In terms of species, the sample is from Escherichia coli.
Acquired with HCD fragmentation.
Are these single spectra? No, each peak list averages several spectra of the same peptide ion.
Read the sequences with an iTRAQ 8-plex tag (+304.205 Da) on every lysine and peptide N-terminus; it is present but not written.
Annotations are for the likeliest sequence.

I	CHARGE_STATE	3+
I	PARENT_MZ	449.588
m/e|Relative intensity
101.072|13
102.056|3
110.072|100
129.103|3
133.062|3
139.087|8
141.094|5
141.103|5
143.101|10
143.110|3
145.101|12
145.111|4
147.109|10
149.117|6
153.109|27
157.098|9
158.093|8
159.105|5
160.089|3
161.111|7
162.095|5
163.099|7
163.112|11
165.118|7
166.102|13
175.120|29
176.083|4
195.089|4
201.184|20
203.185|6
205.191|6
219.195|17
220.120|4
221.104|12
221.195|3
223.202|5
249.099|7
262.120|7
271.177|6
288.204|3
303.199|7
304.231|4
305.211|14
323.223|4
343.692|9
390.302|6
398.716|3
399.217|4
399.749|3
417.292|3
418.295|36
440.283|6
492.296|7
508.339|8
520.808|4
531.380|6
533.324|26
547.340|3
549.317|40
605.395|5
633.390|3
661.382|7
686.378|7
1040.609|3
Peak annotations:
101.07  imm Q
110.07  imm H
158.09  y1-NH3
175.12  y1
195.09  internal-HG
262.12  internal-GGF
271.18  y2-NH3
288.20  y2
305.21  tag ion
343.69  y6(2+)
390.30  a1
418.30  b1
492.30  y4
533.32  b2
549.32  y5
633.39  a3
661.38  b3
686.38  y6
Proposed peptide: LDQHGGFIR 99%
Molecular formula: C53[13C]7H95N18[15N]O16 | Calculated mass: 1345.7409 Da | Bonds covered: 7 of 8 | From protein: N-acetylmuramic acid 6-phosphate etherase (murQ, P76535) | Position in protein: 284-292 | Protein's organism: Escherichia coli